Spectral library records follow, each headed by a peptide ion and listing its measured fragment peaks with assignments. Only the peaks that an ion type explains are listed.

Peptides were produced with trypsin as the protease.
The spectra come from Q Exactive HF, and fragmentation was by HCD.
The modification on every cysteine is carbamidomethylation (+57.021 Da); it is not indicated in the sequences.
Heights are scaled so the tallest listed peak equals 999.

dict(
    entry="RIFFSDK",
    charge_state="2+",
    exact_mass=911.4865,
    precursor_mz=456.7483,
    ms2={112.087: (63, "imm R-NH3"), 120.081: (430, "imm F"), 129.102: (841, "y1-H2O"), 130.086: (885, "y1-NH3"), 147.112: (711, "y1"), 203.066: (60, "internal-SD"), 242.197: (70, "a2"), 244.128: (79, "y2-H2O"), 245.112: (58, "y2-NH3"), 253.165: (43, "b2-NH3"), 262.139: (251, "y2"), 270.191: (98, "b2"), 331.159: (49, "y3-H2O"), 349.170: (199, "y3"), 350.134: (38, "internal-FSD"), 389.264: (79, "a3"), 400.233: (43, "b3-NH3"), 417.259: (389, "b3"), 447.744: (185, "precursor-H2O++"), 448.239: (128, "precursor-NH3++"), 496.239: (80, "y4"), 536.334: (235, "a4"), 547.301: (42, "b4-NH3"), 564.327: (369, "b4"), 623.365: (258, "a5"), 633.348: (161, "b5-H2O"), 643.305: (75, "y5"), 651.359: (307, "b5"), 748.376: (63, "b6-H2O"), 749.362: (181, "b6-NH3"), 766.385: (999, "b6")}
)
Match probability: 99%